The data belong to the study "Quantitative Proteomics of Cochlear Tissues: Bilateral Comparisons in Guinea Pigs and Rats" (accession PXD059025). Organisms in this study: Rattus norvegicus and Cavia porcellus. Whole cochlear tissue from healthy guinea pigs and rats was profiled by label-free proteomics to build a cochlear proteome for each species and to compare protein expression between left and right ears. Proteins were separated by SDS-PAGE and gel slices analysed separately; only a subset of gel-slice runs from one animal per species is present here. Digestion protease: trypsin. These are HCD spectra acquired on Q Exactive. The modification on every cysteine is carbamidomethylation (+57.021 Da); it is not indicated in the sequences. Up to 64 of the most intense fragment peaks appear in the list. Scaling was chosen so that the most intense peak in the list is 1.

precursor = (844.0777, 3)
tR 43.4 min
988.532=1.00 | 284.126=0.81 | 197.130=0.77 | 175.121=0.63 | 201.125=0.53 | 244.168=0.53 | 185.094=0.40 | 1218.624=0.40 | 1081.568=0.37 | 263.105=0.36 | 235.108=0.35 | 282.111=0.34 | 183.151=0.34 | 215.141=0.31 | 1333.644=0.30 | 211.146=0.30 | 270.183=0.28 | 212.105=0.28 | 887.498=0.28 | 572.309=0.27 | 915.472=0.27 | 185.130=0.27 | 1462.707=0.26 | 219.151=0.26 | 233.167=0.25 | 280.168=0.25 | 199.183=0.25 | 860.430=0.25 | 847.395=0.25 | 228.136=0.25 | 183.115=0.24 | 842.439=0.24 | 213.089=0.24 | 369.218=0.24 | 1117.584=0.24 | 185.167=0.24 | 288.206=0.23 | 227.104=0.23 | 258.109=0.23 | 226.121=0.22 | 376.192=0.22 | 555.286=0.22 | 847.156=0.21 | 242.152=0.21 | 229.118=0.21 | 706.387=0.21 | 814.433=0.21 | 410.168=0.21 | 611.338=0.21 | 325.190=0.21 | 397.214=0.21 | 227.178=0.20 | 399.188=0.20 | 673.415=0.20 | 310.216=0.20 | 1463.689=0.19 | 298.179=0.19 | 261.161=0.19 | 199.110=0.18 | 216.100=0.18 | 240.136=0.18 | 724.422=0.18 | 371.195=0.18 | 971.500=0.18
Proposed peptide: DSPVLFDFFEDTEPYRPQAEK
Certainty: fairly confident, 90%
Molecular formula: C116H164N26O38
Precursor error: +16.3 ppm
Share of listed intensity explained: 19%
Cleavages seen: 7 of 20
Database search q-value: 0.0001
Measured neutral mass: 2529.211 Da
Peak identities: [(282.111, "b(3)-H2O"), (371.195, "a(4)"), (399.188, "b(4)"), (555.286, "y(5)-NH3"), (572.309, "y(5)"), (971.500, "y(8)-NH3"), (988.532, "y(8)"), (1117.584, "y(9)"), (1218.624, "y(10)"), (1333.644, "y(11)"), (1462.707, "y(12)")]